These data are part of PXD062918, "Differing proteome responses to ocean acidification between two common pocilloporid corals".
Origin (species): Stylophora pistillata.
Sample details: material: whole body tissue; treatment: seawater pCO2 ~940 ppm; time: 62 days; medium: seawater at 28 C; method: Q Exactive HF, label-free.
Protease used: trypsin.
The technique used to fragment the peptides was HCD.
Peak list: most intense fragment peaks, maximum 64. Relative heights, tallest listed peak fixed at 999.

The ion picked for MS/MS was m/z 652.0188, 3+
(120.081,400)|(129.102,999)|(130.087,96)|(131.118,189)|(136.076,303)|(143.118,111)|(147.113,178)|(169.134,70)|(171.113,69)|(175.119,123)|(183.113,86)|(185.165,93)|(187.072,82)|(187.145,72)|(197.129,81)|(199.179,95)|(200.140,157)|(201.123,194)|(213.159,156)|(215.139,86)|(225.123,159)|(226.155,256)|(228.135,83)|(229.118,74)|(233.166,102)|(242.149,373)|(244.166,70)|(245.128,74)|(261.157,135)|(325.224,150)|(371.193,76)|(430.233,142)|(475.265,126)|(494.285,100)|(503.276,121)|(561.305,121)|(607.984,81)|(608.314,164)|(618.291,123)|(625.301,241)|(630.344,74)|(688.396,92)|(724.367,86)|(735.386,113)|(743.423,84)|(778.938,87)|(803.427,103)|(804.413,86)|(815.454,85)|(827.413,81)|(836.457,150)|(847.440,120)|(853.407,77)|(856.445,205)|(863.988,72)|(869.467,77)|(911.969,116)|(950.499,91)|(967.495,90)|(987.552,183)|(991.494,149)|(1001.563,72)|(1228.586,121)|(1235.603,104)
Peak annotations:
- Imm-F, 120.081
- y_1-H2O, 129.102
- y_1-NH3, 130.087
- y_1, 147.113
- y_4, 430.233
- y_9++, 494.285
- y_6, 630.344
- y_7, 743.423
- b_9, 836.457
- b_10, 967.495
- y_9, 987.552
Likeliest peptide: ASGKPPLGQMPFLVTPEGK
P(correct): 0.45
Also possible: ASGKPPLGQMPFIVTPEGK, 0.45
These differ only by I and L, which have the same mass.
Precursor neutral mass: 1953.035 Da
Likely co-fragmented peptide: IQELLKDYFDGKELNK, 3+, precursor 651.68. Ions: b_2 242.149, y_2 261.157, b_3 371.193, y_6 688.396, y_7 803.427, y_8 950.499, y_10 1228.586